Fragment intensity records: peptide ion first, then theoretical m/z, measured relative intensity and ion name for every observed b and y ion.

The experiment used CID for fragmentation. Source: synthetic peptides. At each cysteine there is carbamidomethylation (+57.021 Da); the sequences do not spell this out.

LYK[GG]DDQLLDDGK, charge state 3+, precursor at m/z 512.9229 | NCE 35
204.134/70 (y2)
274.140/60 (y5(2+))
277.155/120 (b2)
319.161/50 (y3)
330.682/90 (y6(2+))
375.177/50 (b5(2+))
394.711/40 (y7(2+))
434.188/360 (y4)
439.206/340 (b6(2+))
452.225/30 (y8(2+))
495.748/519 (b7(2+))
519.293/30 (b3)
547.272/999 (y5)
552.290/150 (b8(2+))
609.804/40 (b9(2+))
630.807/490 (y10(2+))
634.320/40 (b4)
660.356/370 (y6)
667.317/100 (b10(2+))
695.828/20 (b11(2+))
712.339/140 (y11(2+))
749.346/40 (b5)
877.405/140 (b6)
990.489/50 (b7)

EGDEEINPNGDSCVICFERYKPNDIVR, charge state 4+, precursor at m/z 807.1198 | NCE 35
357.201/20 (y6(2+))
387.271/20 (y3)
431.141/10 (b4)
532.937/10 (y12(3+))
560.183/30 (b5)
580.830/20 (y9(2+))
645.352/20 (y10(2+))
656.998/20 (y15(3+))
673.268/40 (b6)
686.008/30 (y16(3+))
713.394/80 (y6)
718.886/20 (y11(2+))
724.351/30 (y17(3+))
743.358/80 (y18(3+))
781.372/90 (y19(3+))
787.310/50 (b7)
798.901/50 (y12(2+))
813.723/130 (y20(3+))
841.489/20 (y7)
851.737/999 (y21(3+))
855.443/100 (y13(2+))
884.363/70 (b8)
889.432/340 (y22(3+))
904.977/40 (y14(2+))
932.446/180 (y23(3+))
947.069/20 (b24(3+))
975.460/80 (y24(3+))
984.993/40 (y15(2+))
1013.803/30 (y25(3+))
1028.509/100 (y16(2+))
1032.810/20 (y26(3+))
1086.022/20 (y17(2+))
1114.533/110 (y18(2+))
1171.554/40 (y19(2+))
1220.081/40 (y20(2+))

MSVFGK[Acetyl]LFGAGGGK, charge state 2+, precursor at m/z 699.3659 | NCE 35
219.080/30 (b2)
261.156/50 (y3)
318.177/320 (y4)
389.214/140 (y5)
446.236/749 (y6)
465.217/70 (b4)
467.261/10 (y10(2+))
476.752/10 (b8(2+))
522.238/20 (b5)
540.795/250 (y11(2+))
590.330/400 (y12(2+))
593.304/789 (y7)
633.846/110 (y13(2+))
692.344/30 (b6)
706.388/509 (y8)
805.428/210 (b7)
876.494/240 (y9)
933.515/979 (y10)
952.496/200 (b8)
1009.518/70 (b9)
1080.584/999 (y11)
1137.576/80 (b11)
1179.652/90 (y12)
1194.598/60 (b12)
1251.619/40 (b13)
1266.684/40 (y13)

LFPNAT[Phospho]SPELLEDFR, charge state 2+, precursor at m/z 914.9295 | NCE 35
322.187/70 (y2)
437.214/30 (y3)
543.293/20 (b5)
566.257/40 (y4)
643.787/20 (y10(2+))
679.341/60 (y5)
736.327/350 (y12(2+))
784.853/999 (y13(2+))
792.425/50 (y6)
811.339/80 (b7)
858.387/80 (y14(2+))
1018.520/100 (y8)
1037.434/30 (b9)
1105.552/70 (y9)
1263.602/30 (b11)
1286.566/20 (y10)
1357.604/10 (y11)
1392.645/10 (b12)
1471.646/10 (y12)
1507.672/10 (b13)
1568.699/20 (y13)
1654.740/10 (b14)

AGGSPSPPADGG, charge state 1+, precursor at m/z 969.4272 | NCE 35
416.178/50 (y5)
513.230/999 (y6)
554.257/10 (b7)
600.262/20 (y7)
697.315/380 (y8)
722.347/100 (b9)
784.347/50 (y9)
837.374/370 (b10)
841.369/50 (y10)
894.395/40 (b11)

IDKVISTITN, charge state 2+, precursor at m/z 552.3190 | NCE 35
229.118/20 (b2)
234.108/230 (y2)
328.703/10 (b6(2+))
347.193/100 (y3)
357.213/50 (b3)
435.768/20 (b8(2+))
438.263/50 (y8(2+))
448.240/160 (y4)
456.282/160 (b4)
486.292/90 (b9(2+))
495.777/40 (y9(2+))
535.272/999 (y5)
569.366/989 (b5)
648.356/130 (y6)
656.398/180 (b6)
747.425/90 (y7)
757.445/150 (b7)
870.529/360 (b8)
875.520/70 (y8)
971.577/250 (b9)
990.547/30 (y9)

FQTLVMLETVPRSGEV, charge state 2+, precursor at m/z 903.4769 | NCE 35
547.283/30 (y5)
589.334/30 (b5)
644.336/999 (y6)
708.389/10 (b12(2+))
720.375/30 (b6)
743.405/200 (y7)
751.905/10 (b13(2+))
780.416/10 (b14(2+))
833.459/50 (b7)
844.452/260 (y8)
962.502/50 (b8)
973.495/130 (y9)
1063.549/100 (b9)
1086.579/80 (y10)
1162.618/160 (b10)
1217.620/160 (y11)
1316.688/40 (y12)
1415.771/20 (b12)
1429.772/10 (y13)
1530.820/20 (y14)

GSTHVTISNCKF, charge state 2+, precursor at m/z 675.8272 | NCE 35
246.108/25 (b3)
294.181/125 (y2)
383.167/287 (b4)
384.689/50 (y6(2+))
435.213/25 (y7(2+))
449.225/50 (b9(2+))
454.212/387 (y3)
482.236/749 (b5)
484.747/50 (y8(2+))
529.240/225 (b10(2+))
553.277/575 (y9(2+))
568.255/200 (y4)
583.283/350 (b6)
593.288/662 (b11(2+))
603.800/112 (y10(2+))
647.316/200 (y11(2+))
655.287/787 (y5)
696.367/425 (b7)
768.371/250 (y6)
783.400/187 (b8)
869.419/999 (y7)
897.442/150 (b9)
968.487/400 (y8)
1057.473/462 (b10)
1105.546/37 (y9)
1185.568/25 (b11)

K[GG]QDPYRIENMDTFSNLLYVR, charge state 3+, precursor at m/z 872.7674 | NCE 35
274.187/60 (y2)
371.204/100 (b2)
373.677/10 (b5(2+))
437.251/460 (y3)
451.728/70 (b6(2+))
486.231/270 (b3)
506.285/10 (y8(2+))
508.270/60 (b7(2+))
550.335/420 (y4)
556.809/20 (y9(2+))
572.791/220 (b8(2+))
583.283/20 (b4)
614.322/10 (y10(2+))
629.812/130 (b9(2+))
663.419/200 (y5)
679.842/30 (y11(2+))
695.333/290 (b10(2+))
736.864/50 (y12(2+))
746.347/70 (b5)
752.846/310 (b11(2+))
777.462/360 (y6)
801.385/20 (y13(2+))
803.370/589 (b12(2+))
857.927/50 (y14(2+))
864.494/599 (y7)
902.448/110 (b6)
920.420/250 (b14(2+))
935.978/40 (y15(2+))
977.442/160 (b15(2+))
1011.562/500 (y8)
1015.532/90 (b7)
1017.509/60 (y16(2+))
1033.984/400 (b16(2+))
1066.036/999 (y17(2+))
1090.526/649 (b17(2+))
1112.610/430 (y9)
1123.549/519 (y18(2+))
1144.575/140 (b8)
1172.057/270 (b18(2+))
1187.578/60 (y19(2+))
1221.592/220 (b19(2+))
1227.637/300 (y10)
1258.617/40 (b9)
1358.677/70 (y11)
1389.658/30 (b10)
1472.720/70 (y12)
1504.685/30 (b11)
1601.763/10 (y13)

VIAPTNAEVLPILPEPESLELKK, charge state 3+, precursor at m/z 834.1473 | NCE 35
284.197/38 (b3)
472.277/26 (y8(2+))
585.324/128 (y10(2+))
641.866/51 (y11(2+))
667.377/13 (b7)
717.451/13 (y6)
746.935/115 (y13(2+))
796.420/38 (b8)
803.477/77 (y14(2+))
853.011/38 (y15(2+))
895.488/64 (b9)
917.532/128 (y16(2+))
943.546/77 (y8)
953.051/38 (y17(2+))
1008.572/51 (b10)
1010.072/51 (y18(2+))
1060.596/38 (y19(2+))
1109.122/986 (y20(2+))
1144.641/999 (y21(2+))
1169.641/192 (y10)
1218.709/38 (b12)
1331.793/26 (b13)
1492.862/26 (y13)

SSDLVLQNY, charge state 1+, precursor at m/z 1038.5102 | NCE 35
296.124/50 (y2)
403.182/160 (b4)
424.183/270 (y3)
502.251/609 (b5)
537.267/889 (y4)
615.335/719 (b6)
636.335/180 (y5)
743.393/959 (b7)
749.419/80 (y6)
857.436/999 (b8)
864.446/80 (y7)